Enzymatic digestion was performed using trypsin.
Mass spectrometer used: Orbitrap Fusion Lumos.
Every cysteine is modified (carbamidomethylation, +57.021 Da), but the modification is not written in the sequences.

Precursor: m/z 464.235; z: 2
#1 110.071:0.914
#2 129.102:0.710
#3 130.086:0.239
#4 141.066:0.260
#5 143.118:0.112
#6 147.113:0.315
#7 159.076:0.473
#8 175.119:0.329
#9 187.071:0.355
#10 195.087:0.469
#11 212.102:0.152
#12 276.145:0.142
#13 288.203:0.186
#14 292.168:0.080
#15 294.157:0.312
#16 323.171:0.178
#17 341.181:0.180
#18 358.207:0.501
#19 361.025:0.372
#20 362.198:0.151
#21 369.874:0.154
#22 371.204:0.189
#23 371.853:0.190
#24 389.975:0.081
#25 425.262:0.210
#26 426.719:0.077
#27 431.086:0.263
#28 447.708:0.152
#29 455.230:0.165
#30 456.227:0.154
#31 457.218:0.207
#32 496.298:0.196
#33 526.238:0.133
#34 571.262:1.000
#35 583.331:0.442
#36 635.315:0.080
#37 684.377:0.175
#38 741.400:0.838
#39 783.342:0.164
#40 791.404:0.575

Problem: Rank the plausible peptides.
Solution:
* GEGTSAHLR	0.99

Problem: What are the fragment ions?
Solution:
175.12	y1 +R
288.20	y2 +L
425.26	y3 +H
496.30	y4 +A
583.33	y5 +S
292.17	y5^2
684.38	y6 +T
741.40	y7 +G
371.20	y7^2
187.07	b2 +GE
362.20	y7-H2O^2
426.72	y8-H2O^2
159.08	a2
455.23	precursor-H2O^2
110.07	Imm-H